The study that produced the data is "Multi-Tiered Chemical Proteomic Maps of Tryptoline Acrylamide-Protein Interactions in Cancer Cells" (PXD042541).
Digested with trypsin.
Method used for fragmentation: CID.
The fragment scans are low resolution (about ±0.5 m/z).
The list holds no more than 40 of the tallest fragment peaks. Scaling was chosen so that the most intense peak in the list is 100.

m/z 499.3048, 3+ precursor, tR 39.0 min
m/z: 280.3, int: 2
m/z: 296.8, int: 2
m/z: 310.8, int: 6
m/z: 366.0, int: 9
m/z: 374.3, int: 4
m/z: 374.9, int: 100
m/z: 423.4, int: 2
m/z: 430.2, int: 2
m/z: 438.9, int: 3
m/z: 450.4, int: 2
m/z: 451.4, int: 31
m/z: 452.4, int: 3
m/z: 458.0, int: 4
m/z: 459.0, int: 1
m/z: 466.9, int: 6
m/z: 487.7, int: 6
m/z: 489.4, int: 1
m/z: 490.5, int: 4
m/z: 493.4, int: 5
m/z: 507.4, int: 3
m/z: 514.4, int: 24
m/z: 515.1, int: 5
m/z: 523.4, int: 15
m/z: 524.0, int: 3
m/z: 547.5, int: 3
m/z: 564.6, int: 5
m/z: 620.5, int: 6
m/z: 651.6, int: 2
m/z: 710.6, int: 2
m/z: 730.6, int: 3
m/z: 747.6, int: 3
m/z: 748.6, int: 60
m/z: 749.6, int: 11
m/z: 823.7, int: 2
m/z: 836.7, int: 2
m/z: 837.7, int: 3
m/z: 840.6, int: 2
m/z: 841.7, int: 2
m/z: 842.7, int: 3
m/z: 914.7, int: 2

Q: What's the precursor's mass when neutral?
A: Computed: 1494.893 Da. Method: (m/z − 1.00728) × 3.

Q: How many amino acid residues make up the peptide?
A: Length: 8 residues.

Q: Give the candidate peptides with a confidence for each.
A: (tmtpro)-DSLQPSIK(tmtpro) [0.99]

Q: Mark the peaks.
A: b4-H2O²⁺ or y4-H2O²⁺ = 366.0; b4²⁺ or y4²⁺ = 374.9; b5²⁺ = 423.4; y5²⁺ = 438.9; y1 = 451.4; y1+i = 452.4; b6²⁺ = 466.9; b2 = 507.4; b7-H2O²⁺ = 514.4; b7²⁺ = 523.4; y2-NH3 = 547.5; y2 = 564.6; b3 = 620.5; y3 = 651.6; y4 or b4 = 748.6

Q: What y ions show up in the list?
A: y1, y2, y3 and y5.

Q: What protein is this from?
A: Vezatin (VEZT, Q9HBM0), residues 716 to 723.

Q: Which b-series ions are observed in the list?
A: b2, b3, b5, b6 and b7.

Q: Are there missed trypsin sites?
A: None present.